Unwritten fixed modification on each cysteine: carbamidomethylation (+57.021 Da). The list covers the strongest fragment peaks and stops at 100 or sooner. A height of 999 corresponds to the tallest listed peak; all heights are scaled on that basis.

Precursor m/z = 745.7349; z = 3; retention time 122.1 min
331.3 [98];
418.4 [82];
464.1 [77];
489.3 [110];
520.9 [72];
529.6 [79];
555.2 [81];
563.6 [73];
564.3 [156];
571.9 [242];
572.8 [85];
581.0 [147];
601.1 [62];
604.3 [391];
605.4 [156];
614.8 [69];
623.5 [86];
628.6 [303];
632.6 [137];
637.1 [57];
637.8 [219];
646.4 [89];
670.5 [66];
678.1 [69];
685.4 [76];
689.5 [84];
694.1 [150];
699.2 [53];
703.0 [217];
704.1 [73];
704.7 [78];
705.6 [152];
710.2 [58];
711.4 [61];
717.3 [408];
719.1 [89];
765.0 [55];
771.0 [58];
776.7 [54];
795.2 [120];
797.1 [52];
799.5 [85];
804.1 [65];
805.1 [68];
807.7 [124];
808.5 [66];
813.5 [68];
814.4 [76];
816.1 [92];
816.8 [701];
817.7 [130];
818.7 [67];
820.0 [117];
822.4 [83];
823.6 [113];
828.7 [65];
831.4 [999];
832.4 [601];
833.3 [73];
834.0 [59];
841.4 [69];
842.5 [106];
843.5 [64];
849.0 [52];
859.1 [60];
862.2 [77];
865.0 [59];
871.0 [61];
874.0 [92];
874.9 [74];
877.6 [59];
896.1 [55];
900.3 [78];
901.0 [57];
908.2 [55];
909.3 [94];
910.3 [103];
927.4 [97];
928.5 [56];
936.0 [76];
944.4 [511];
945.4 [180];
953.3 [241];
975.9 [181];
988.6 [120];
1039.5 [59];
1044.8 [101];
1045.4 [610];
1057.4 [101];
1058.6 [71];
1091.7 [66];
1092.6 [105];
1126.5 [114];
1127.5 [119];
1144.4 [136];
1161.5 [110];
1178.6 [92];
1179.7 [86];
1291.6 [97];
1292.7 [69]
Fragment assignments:
- y3, 331.3
- y5, 489.3
- y6, 604.3
- y6 M+1, 605.4
- y12^2 or b12^2, 646.4
- b13^2, 703.0
- y7, 717.3
- y8-17, 814.4
- b15^2, 816.8
- y8, 831.4
- y8 M+1, 832.4
- b16^2, 874.0
- b9-17 or y9-17, 927.4
- y9 or b9, 944.4
- y18^2, 975.9
- b19^2, 988.6
- b10-18, 1039.5
- b20^2, 1045.4
- b10, 1057.4
- b10 M+1, 1058.6
- b11-18, 1126.5
- b11, 1144.4
- y11-17, 1161.5
- y11, 1178.6
- y11 M+1, 1179.7
- b12 or y12, 1291.6
Candidate sequences: {"DAVDSLKQSLSFINLDASALK": "confident, 99%"}
Modifications: none | Elemental formula: C98H163N25O34 | Calculated mass: 2234.1794 Da | Intensity explained: 48% | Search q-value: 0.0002 | Protein match: Probable sulfite reductase [NADPH] flavoprotein component (SPCC584.01c, Q09878) | Protein's organism: Schizosaccharomyces pombe | Measured neutral mass: 2234.183 Da

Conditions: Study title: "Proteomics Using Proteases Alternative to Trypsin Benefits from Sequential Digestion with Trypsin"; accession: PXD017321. The origin of the sample is Schizosaccharomyces pombe OY26. Recorded for this sample: strain: oy26; material: whole cell lysate; extract: in-gel digest with AspN. The protein sample was treated with Asp-N for digestion. Run on LTQ Orbitrap Elite, fragmented with CID. The fragment scans are low resolution (about ±0.5 m/z).